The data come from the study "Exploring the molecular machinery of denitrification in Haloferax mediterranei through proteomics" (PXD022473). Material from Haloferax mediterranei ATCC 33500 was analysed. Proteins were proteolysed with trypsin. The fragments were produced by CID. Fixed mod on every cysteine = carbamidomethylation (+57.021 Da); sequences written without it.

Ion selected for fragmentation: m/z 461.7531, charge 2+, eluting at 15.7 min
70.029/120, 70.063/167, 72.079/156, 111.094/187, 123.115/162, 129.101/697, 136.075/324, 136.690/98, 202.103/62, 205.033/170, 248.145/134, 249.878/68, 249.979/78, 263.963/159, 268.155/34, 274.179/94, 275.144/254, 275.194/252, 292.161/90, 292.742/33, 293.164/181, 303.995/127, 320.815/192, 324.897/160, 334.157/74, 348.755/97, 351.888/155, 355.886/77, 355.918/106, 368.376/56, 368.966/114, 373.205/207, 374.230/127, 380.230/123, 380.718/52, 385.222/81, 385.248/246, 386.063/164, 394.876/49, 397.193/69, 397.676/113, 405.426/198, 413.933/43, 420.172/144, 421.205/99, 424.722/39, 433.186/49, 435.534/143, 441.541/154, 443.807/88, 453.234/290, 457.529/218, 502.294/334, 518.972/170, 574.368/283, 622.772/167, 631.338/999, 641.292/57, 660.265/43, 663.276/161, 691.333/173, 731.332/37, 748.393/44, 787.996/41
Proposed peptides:
1. YKEVEVR: likely, 80%
Fragment ions: [(631.338, "y5"), (502.294, "y4"), (136.075, "Imm-Y"), (453.234, "precursor-NH3^2"), (72.079, "Imm-V"), (421.205, "b3"), (292.161, "b2"), (385.222, "y3-H2O"), (748.393, "b6")]